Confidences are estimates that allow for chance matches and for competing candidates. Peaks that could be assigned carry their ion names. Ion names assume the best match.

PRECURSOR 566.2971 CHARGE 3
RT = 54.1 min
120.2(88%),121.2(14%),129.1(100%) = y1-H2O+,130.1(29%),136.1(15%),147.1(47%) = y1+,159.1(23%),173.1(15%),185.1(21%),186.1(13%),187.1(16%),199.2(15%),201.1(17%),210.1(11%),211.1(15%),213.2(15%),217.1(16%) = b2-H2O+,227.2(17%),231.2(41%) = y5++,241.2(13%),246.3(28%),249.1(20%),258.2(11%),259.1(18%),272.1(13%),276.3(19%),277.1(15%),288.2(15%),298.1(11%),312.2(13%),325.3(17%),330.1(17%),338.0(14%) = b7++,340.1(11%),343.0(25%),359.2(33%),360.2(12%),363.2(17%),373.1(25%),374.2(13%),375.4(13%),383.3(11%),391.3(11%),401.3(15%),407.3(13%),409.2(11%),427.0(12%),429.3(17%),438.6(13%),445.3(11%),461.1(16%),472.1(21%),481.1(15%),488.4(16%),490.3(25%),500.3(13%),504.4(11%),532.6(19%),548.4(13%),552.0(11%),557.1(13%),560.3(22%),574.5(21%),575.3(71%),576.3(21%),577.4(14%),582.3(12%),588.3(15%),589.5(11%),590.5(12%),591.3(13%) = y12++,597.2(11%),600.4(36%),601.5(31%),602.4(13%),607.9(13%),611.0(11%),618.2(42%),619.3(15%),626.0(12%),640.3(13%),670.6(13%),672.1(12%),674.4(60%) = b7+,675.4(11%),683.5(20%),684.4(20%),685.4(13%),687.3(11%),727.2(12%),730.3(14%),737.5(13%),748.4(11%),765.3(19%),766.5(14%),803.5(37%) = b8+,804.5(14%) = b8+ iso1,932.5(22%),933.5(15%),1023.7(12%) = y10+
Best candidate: HPLAPSAEQHPASGGLK
Probability: 0.99
Alternative assignments: none
Modifications: none
Formula: C74H117N23O23
Intensity explained: 18%
Bonds covered: 5 of 16
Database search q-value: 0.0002
Protein: Phosphatidylinositol N-acetylglucosaminyltransferase subunit Q (PIGQ, Q9BRB3)
Position in protein: 713-729
Neutral mass: 1695.869 Da
Residues whose order the peaks leave open: H1-P5, S6-A7, Q9-A12, S13-L16

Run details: Sampled organism(s): Homo sapiens. CSF reduced (DTT), alkylated (IAA), trypsin digested, RapiGest removed; nano LC C18 90 min gradient, Orbitrap Fusion data-dependent acquisition (Top Speed, HCD), label-free quantification. Experimental condition: material: cerebrospinal fluid; time: first demyelinating attack. Proteolysis was carried out with trypsin. These spectra were measured on Orbitrap Fusion. Fragments were measured at unit resolution, so match them within 0.5 m/z.